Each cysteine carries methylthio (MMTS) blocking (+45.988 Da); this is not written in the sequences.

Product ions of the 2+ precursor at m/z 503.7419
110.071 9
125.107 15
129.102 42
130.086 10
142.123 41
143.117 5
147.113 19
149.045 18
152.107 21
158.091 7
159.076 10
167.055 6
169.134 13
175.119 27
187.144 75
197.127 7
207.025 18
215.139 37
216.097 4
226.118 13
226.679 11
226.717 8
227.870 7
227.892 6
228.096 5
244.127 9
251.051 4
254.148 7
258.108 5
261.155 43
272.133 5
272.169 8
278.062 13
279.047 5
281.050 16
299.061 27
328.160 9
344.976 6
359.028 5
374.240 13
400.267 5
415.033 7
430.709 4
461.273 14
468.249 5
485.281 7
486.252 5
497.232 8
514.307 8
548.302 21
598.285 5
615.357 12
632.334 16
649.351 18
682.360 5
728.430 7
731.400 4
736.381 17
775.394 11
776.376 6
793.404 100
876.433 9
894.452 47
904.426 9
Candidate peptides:
1. ECLTNKPR: probable
Monoisotopic mass: 1005.4736 Da
Error: -4.3 ppm
Share of listed intensity explained: 8%
Backbone bonds with an ion: 6 of 7
Precursor neutral mass: 1005.469 Da
Residues the ladder does not order: E1-C2
Peak assignments: y(1) 175.119; y(5) 615.357; y(4) 514.307; y(2) 272.169; y(1)-NH3 158.091; y(3) 400.267; b(2) 279.047; y(7)-NH3++ 430.709; a(2) 251.051

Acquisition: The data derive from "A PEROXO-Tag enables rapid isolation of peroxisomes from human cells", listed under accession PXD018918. Organism: Homo sapiens. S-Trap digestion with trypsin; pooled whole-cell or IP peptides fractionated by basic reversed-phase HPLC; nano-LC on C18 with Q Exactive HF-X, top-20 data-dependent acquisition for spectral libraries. Sample details: strain: HEK293T; material: whole-cell lysate; extract: none (whole-cell digest); pool: Control-PEROXO and HA-PEROXO cells combined, high pH fractionated. The protein sample was treated with trypsin for digestion. Source instrument: Q Exactive HF-X.